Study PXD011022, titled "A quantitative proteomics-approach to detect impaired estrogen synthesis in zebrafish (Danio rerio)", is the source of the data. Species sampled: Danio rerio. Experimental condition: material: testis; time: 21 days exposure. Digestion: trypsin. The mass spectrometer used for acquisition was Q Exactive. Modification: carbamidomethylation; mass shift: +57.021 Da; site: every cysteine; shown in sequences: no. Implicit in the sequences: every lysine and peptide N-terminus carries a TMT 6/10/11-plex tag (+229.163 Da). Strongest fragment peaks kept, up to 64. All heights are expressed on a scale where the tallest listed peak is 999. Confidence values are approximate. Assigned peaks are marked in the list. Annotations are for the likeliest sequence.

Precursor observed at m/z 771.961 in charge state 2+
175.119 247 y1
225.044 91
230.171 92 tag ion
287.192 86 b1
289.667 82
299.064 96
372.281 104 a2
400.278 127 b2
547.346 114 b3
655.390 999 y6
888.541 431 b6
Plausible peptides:
- GLFIIDPNGIVR [90%]
Modifications: only the fixed ones
Theoretical neutral mass: 1541.9133 Da
Matched intensity: 89%
Bond coverage: 5 of 11
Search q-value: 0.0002
Source protein: Thioredoxin-dependent peroxide reductase, mitochondrial (prdx3, Q5BJB9)
Protein positions: 180-191
Order not shown by the fragments: I4-D6, P7-V11